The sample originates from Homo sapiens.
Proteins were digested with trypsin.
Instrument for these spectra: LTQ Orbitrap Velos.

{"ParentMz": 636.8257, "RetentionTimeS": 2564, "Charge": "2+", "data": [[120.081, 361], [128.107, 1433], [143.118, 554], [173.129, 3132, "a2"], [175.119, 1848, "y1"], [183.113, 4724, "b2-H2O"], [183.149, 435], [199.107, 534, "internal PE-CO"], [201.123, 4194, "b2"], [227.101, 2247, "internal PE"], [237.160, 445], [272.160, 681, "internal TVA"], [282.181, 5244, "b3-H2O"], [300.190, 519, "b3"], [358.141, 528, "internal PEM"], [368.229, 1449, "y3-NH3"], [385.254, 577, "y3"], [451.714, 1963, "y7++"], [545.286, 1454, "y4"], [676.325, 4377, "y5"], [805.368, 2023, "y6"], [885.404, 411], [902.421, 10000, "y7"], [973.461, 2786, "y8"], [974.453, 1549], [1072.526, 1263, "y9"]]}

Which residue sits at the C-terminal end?
Arginine, symbol R.

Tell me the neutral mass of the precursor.
1271.637 Da, i.e. (m/z − 1.00728) × 2.

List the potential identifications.
1. VTVAPEMC(+57.02)PIR (confidence 99%)